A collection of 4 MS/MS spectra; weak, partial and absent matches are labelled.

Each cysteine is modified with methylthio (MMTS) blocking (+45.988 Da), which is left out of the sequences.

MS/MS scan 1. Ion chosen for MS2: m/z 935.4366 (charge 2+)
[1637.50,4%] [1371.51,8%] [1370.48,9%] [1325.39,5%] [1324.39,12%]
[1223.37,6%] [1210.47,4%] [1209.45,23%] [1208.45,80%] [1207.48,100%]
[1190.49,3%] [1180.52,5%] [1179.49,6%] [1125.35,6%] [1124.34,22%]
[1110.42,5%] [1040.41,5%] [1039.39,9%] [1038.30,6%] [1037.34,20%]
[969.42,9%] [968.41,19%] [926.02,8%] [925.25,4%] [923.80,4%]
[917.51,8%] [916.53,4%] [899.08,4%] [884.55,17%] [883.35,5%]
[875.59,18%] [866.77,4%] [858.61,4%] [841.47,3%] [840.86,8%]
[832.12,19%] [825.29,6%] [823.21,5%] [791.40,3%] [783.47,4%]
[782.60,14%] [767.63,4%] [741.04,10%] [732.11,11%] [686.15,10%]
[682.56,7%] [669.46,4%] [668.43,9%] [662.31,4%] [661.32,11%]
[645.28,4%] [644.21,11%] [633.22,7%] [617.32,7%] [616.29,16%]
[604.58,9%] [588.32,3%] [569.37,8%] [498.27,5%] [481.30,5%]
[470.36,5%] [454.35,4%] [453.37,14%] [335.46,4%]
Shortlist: {"YGN(+0.98)YYPAAGQDVSLHGR picked at isotope +1": "moderate", "YGNYYPAAGQDVSLHGR picked at isotope +2": "very low", "YGNYYPAAGQ(+0.98)DVSLHGR picked at isotope +1": "very low"}
Matched peaks for the first candidate:
[1637.50,4%](b15) [1371.51,8%](unassigned) [1370.48,9%](y13 or b13-NH3) [1325.39,5%](unassigned) [1324.39,12%](unassigned)
[1223.37,6%](unassigned) [1210.47,4%](unassigned) [1209.45,23%](unassigned) [1208.45,80%](y12 M+1) [1207.48,100%](y12)
[1190.49,3%](y12-NH3) [1180.52,5%](unassigned) [1179.49,6%](unassigned) [1125.35,6%](unassigned) [1124.34,22%](unassigned)
[1110.42,5%](y11) [1040.41,5%](y10 M+1) [1039.39,9%](y10) [1038.30,6%](unassigned) [1037.34,20%](unassigned)
[969.42,9%](y9 M+1) [968.41,19%](y9) [926.02,8%](precursor-H2O 2+) [925.25,4%](unassigned) [923.80,4%](unassigned)
[917.51,8%](unassigned) [916.53,4%](unassigned) [899.08,4%](unassigned) [884.55,17%](unassigned) [883.35,5%](b8-H2O)
[875.59,18%](unassigned) [866.77,4%](unassigned) [858.61,4%](unassigned) [841.47,3%](unassigned) [840.86,8%](unassigned)
[832.12,19%](unassigned) [825.29,6%](unassigned) [823.21,5%](unassigned) [791.40,3%](unassigned) [783.47,4%](unassigned)
[782.60,14%](unassigned) [767.63,4%](unassigned) [741.04,10%](b6-H2O) [732.11,11%](unassigned) [686.15,10%](y13 2+)
[682.56,7%](unassigned) [669.46,4%](y6 M+1) [668.43,9%](y6) [662.31,4%](unassigned) [661.32,11%](unassigned)
[645.28,4%](unassigned) [644.21,11%](b5-H2O) [633.22,7%](unassigned) [617.32,7%](unassigned) [616.29,16%](unassigned)
[604.58,9%](y12 2+) [588.32,3%](unassigned) [569.37,8%](y5) [498.27,5%](unassigned) [481.30,5%](unassigned)
[470.36,5%](unassigned) [454.35,4%](unassigned) [453.37,14%](unassigned) [335.46,4%](unassigned)

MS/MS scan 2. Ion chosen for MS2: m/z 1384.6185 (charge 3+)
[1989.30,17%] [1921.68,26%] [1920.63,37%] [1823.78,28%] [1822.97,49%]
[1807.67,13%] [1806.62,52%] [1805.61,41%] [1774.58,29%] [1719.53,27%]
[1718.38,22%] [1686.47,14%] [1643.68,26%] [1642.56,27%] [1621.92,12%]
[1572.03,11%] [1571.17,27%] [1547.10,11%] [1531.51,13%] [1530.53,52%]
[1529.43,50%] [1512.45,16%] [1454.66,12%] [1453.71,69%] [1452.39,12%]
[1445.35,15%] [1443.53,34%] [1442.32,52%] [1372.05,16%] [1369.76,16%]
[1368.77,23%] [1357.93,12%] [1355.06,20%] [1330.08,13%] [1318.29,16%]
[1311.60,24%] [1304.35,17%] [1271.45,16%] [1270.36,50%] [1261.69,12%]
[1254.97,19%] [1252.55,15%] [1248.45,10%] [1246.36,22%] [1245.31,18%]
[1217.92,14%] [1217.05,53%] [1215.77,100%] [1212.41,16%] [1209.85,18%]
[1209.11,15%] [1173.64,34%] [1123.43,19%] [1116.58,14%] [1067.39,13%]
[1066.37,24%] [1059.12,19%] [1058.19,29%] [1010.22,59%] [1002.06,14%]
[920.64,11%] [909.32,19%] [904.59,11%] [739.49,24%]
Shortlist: {"VCEEPPTKEGEPFNDYHLVDYLSGDFLTEQYEGQR picked at isotope +1": "very high"}
Modifications: only the fixed ones; Monoisotopic mass: 4149.8248 Da; Order not fixed by the main ion series: V1-E4, P6-E11, P12-D15, Y16-L18, G24-D25, Q30-R35
Matched peaks:
[1989.30,17%](unassigned) [1921.68,26%](y16 M+1) [1920.63,37%](y16) [1823.78,28%](unassigned) [1822.97,49%](y31 2+)
[1807.67,13%](unassigned) [1806.62,52%](y15 M+1) [1805.61,41%](y15) [1774.58,29%](y30 2+) [1719.53,27%](b15 M+1)
[1718.38,22%](b15) [1686.47,14%](b29 2+) [1643.68,26%](y14 M+1) [1642.56,27%](y14) [1621.92,12%](b28 2+)
[1572.03,11%](unassigned) [1571.17,27%](b27 2+) [1547.10,11%](unassigned) [1531.51,13%](unassigned) [1530.53,52%](y13 M+1)
[1529.43,50%](y13) [1512.45,16%](y13-NH3) [1454.66,12%](unassigned) [1453.71,69%](y24 2+) [1452.39,12%](unassigned)
[1445.35,15%](unassigned) [1443.53,34%](unassigned) [1442.32,52%](y12) [1372.05,16%](unassigned) [1369.76,16%](unassigned)
[1368.77,23%](unassigned) [1357.93,12%](unassigned) [1355.06,20%](b23 2+) [1330.08,13%](unassigned) [1318.29,16%](unassigned)
[1311.60,24%](b22 2+) [1304.35,17%](unassigned) [1271.45,16%](y10 M+1) [1270.36,50%](y10) [1261.69,12%](unassigned)
[1254.97,19%](b21 2+) [1252.55,15%](unassigned) [1248.45,10%](unassigned) [1246.36,22%](b21-NH3 2+ or b21-H2O 2+) [1245.31,18%](b11)
[1217.92,14%](unassigned) [1217.05,53%](y20 2+) [1215.77,100%](unassigned) [1212.41,16%](unassigned) [1209.85,18%](unassigned)
[1209.11,15%](unassigned) [1173.64,34%](b20 2+) [1123.43,19%](y9) [1116.58,14%](unassigned) [1067.39,13%](unassigned)
[1066.37,24%](b18 2+) [1059.12,19%](unassigned) [1058.19,29%](unassigned) [1010.22,59%](y8) [1002.06,14%](unassigned)
[920.64,11%](unassigned) [909.32,19%](y7) [904.59,11%](unassigned) [739.49,24%](unassigned)

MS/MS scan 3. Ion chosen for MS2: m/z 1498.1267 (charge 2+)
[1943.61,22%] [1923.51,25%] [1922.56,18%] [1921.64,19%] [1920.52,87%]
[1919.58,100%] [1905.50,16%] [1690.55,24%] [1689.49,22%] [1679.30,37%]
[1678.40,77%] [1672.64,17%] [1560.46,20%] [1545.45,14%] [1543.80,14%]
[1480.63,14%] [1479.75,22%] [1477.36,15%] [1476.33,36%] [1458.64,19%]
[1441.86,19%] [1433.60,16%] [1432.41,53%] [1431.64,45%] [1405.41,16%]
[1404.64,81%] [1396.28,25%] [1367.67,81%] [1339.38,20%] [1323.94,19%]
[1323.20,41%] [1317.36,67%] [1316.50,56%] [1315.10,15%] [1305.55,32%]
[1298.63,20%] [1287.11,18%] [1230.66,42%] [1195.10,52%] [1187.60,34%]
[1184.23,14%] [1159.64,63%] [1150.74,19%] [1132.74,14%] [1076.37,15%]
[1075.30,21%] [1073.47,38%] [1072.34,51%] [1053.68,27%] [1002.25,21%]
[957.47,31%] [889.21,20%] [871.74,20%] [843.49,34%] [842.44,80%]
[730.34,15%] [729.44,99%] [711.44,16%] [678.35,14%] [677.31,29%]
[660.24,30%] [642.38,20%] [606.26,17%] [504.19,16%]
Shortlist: {"GEYGQAAPDADTEEEDEDDDLPKKDEL picked at isotope +1": "very high"}
Modifications: none; Monoisotopic mass: 2993.2422 Da; Order not fixed by the main ion series: G1-E2, G4-Q5, P8-D9, A10-D11, T12-E13, P22-K23, K24-D25, E26-L27
Matched peaks:
[1943.61,22%](unassigned) [1923.51,25%](unassigned) [1922.56,18%](unassigned) [1921.64,19%](unassigned) [1920.52,87%](y16 M+1)
[1919.58,100%](y16) [1905.50,16%](b18-NH3) [1690.55,24%](y14 M+1) [1689.49,22%](y14) [1679.30,37%](b16 M+1)
[1678.40,77%](b16) [1672.64,17%](y14-NH3) [1560.46,20%](y13) [1545.45,14%](b15-H2O) [1543.80,14%](unassigned)
[1480.63,14%](unassigned) [1479.75,22%](unassigned) [1477.36,15%](unassigned) [1476.33,36%](unassigned) [1458.64,19%](unassigned)
[1441.86,19%](unassigned) [1433.60,16%](unassigned) [1432.41,53%](unassigned) [1431.64,45%](y12) [1405.41,16%](unassigned)
[1404.64,81%](y25 2+) [1396.28,25%](unassigned) [1367.67,81%](b25 2+) [1339.38,20%](unassigned) [1323.94,19%](unassigned)
[1323.20,41%](y24 2+) [1317.36,67%](unassigned) [1316.50,56%](y11) [1315.10,15%](unassigned) [1305.55,32%](b13)
[1298.63,20%](y11-H2O) [1287.11,18%](unassigned) [1230.66,42%](y22 2+) [1195.10,52%](y21 2+) [1187.60,34%](y10)
[1184.23,14%](unassigned) [1159.64,63%](y20 2+) [1150.74,19%](unassigned) [1132.74,14%](unassigned) [1076.37,15%](b11 M+1)
[1075.30,21%](b11) [1073.47,38%](y9 M+1) [1072.34,51%](y9) [1053.68,27%](y18 2+) [1002.25,21%](unassigned)
[957.47,31%](y8) [889.21,20%](b9) [871.74,20%](unassigned) [843.49,34%](y7 M+1) [842.44,80%](y7)
[730.34,15%](y6 M+1) [729.44,99%](y6) [711.44,16%](y6-H2O) [678.35,14%](b7 M+1) [677.31,29%](b7)
[660.24,30%](b7-NH3) [642.38,20%](unassigned) [606.26,17%](b6) [504.19,16%](y4)

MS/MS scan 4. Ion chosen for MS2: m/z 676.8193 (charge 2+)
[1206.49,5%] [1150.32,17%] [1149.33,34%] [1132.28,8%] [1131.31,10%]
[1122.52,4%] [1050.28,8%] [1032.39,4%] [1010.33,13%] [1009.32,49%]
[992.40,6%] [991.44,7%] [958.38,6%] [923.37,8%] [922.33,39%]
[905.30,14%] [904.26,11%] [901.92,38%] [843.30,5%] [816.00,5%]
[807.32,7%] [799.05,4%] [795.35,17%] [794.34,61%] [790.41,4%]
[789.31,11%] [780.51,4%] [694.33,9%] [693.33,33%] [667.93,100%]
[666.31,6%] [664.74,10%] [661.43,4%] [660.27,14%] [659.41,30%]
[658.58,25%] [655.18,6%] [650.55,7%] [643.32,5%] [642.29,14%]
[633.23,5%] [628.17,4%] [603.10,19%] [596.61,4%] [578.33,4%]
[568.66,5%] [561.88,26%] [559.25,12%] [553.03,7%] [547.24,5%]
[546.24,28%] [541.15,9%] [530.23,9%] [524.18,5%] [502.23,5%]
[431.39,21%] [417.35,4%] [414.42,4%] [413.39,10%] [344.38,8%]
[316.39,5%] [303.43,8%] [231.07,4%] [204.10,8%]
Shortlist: {"N(+0.98)DLSQTFDQVGK": "very high"}
Modifications: deamidation on N1; Monoisotopic mass: 1351.6256 Da; Order not fixed by the main ion series: N1-D2, S4-Q5
Matched peaks:
[1206.49,5%](b11) [1150.32,17%](b10 M+1) [1149.33,34%](b10) [1132.28,8%](b10-H2O M+1) [1131.31,10%](b10-H2O)
[1122.52,4%](y10) [1050.28,8%](b9) [1032.39,4%](b9-H2O) [1010.33,13%](y9 M+1) [1009.32,49%](y9)
[992.40,6%](unassigned) [991.44,7%](y9-H2O) [958.38,6%](unassigned) [923.37,8%](unassigned) [922.33,39%](y8 or b8)
[905.30,14%](b8-NH3 or y8-NH3) [904.26,11%](b8-H2O or y8-H2O) [901.92,38%](unassigned) [843.30,5%](unassigned) [816.00,5%](unassigned)
[807.32,7%](b7) [799.05,4%](unassigned) [795.35,17%](y7 M+1) [794.34,61%](y7) [790.41,4%](unassigned)
[789.31,11%](b7-H2O) [780.51,4%](unassigned) [694.33,9%](y6 M+1) [693.33,33%](y6) [667.93,100%](precursor-H2O 2+)
[666.31,6%](unassigned) [664.74,10%](unassigned) [661.43,4%](unassigned) [660.27,14%](unassigned) [659.41,30%](unassigned)
[658.58,25%](unassigned) [655.18,6%](unassigned) [650.55,7%](unassigned) [643.32,5%](unassigned) [642.29,14%](b6-H2O)
[633.23,5%](unassigned) [628.17,4%](unassigned) [603.10,19%](unassigned) [596.61,4%](unassigned) [578.33,4%](unassigned)
[568.66,5%](unassigned) [561.88,26%](y10 2+) [559.25,12%](b5) [553.03,7%](unassigned) [547.24,5%](y5 M+1)
[546.24,28%](y5) [541.15,9%](b5-H2O) [530.23,9%](unassigned) [524.18,5%](unassigned) [502.23,5%](unassigned)
[431.39,21%](y4) [417.35,4%](unassigned) [414.42,4%](unassigned) [413.39,10%](unassigned) [344.38,8%](unassigned)
[316.39,5%](unassigned) [303.43,8%](unassigned) [231.07,4%](b2) [204.10,8%](y2)

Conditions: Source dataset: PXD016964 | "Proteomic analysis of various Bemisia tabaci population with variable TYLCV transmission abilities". The sample was obtained from Bemisia tabaci. Sample conditions: material: whole adult insects; medium: cotton seedlings. The protein sample was treated with trypsin for digestion. Instrument = LTQ Orbitrap Velos. Fragment tolerance: 0.5 m/z.